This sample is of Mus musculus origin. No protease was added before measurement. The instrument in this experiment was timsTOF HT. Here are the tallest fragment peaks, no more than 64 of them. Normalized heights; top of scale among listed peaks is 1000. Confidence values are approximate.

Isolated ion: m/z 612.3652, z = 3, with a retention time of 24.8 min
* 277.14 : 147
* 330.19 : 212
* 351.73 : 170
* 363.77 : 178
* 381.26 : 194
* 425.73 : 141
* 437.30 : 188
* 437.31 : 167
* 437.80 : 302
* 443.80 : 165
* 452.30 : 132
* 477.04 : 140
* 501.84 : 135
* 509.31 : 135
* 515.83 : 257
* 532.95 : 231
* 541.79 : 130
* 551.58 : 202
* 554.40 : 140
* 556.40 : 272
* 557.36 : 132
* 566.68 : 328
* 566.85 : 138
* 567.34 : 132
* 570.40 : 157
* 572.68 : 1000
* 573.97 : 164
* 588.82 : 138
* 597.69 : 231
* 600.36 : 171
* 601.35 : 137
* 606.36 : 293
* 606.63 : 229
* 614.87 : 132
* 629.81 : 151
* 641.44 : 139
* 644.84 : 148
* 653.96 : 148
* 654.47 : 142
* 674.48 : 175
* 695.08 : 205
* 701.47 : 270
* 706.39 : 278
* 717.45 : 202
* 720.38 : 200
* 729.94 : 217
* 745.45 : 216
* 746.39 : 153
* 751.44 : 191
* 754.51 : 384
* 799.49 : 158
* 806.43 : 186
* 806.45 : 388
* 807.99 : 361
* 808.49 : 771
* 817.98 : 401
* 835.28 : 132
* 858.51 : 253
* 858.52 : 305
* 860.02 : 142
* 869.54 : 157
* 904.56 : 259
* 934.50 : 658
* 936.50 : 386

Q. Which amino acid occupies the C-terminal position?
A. T, that is, threonine.

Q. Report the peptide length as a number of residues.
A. Residue count: 18.

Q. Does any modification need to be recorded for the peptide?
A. Negative.

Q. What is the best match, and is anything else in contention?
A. TVKKIAIFGATGRTGLTT, high

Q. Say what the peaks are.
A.
  806.43 y8
  934.50 y10
  817.98 y16++
  570.40 b5
  641.44 b6
  754.51 b7
  751.44 b15++
  807.99 b16++
  858.51 b17++
  588.82 y12-H2O++
  799.49 b16-NH3++
  606.36 precursor-H2O+++

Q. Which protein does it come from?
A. Flavin reductase (NADPH) (Blvrb, Q923D2), residues 2 to 19.